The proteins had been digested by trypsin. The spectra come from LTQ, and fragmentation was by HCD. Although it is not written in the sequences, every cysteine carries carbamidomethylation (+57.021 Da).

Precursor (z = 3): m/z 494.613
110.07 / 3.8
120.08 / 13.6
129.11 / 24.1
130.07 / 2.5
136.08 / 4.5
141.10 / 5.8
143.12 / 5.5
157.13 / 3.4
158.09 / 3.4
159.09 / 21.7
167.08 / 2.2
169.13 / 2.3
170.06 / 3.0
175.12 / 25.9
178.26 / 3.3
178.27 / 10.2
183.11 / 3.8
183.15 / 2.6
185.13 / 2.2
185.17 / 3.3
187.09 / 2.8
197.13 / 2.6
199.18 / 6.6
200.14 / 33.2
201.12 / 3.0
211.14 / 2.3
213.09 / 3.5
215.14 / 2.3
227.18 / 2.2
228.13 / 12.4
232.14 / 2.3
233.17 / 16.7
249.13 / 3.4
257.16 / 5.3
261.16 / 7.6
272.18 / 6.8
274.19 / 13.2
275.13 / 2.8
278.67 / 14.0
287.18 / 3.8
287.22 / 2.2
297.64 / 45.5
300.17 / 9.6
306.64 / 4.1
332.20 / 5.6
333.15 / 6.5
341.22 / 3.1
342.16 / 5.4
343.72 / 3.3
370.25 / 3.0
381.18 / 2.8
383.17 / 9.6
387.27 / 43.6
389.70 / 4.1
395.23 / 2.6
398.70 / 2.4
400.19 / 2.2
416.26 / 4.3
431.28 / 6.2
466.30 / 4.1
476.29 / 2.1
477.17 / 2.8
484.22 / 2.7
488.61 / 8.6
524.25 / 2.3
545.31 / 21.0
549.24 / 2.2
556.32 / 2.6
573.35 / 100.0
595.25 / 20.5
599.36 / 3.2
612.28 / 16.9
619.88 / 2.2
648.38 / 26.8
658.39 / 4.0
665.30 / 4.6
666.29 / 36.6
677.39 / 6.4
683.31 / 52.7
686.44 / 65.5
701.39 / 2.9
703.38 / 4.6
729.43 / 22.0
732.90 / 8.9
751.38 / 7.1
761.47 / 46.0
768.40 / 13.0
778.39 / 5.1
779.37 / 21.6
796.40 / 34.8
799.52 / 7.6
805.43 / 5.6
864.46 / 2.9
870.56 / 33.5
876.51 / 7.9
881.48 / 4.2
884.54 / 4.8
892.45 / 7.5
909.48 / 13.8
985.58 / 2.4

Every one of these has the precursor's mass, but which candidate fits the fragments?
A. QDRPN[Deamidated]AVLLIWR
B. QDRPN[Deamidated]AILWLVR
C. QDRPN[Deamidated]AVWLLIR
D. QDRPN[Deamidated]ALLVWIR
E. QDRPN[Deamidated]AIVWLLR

The answer is B, QDRPN[Deamidated]AILWLVR. Matches among the b and y ions: 12 for A, 21 for B, 12 for C, 19 for D and 16 for E.

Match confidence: confident, 99%
Explained peaks:
* 157.13 = AI-CO internal
* 158.09 = y1-NH3
* 159.09 = imm W
* 175.12 = y1
* 185.13 = AI internal
* 199.18 = IL-CO internal
* 213.09 = PN[Deamidated] internal
* 227.18 = IL internal
* 249.13 = b4^2
* 257.16 = y2-NH3
* 272.18 = LW-CO internal
* 274.19 = y2
* 278.67 = y4-NH3^2
* 287.18 = y4^2
* 297.64 = b5-H2O^2
* 300.17 = LW internal
* 306.64 = b5^2
* 333.15 = b6-H2O^2
* 342.16 = b6^2
* 343.72 = y5^2
* 370.25 = y3-NH3
* 383.17 = b3-NH3
* 387.27 = y3
* 389.70 = b7-H2O^2
* 398.70 = b7^2
* 400.19 = b3
* 484.22 = DRPN[Deamidated] internal
* 488.61 = prec-H2O^3
* 556.32 = y4-NH3
* 573.35 = y4
* 595.25 = b5-NH3
* 612.28 = b5
* 619.88 = y10^2
* 665.30 = b6-H2O
* 666.29 = b6-NH3
* 677.39 = y11^2
* 683.31 = b6
* 686.44 = y5
* 768.40 = a7
* 778.39 = b7-H2O
* 779.37 = b7-NH3
* 796.40 = b7
* 799.52 = y6
* 870.56 = y7
* 881.48 = a8
* 892.45 = b8-NH3
* 909.48 = b8
* 985.58 = y8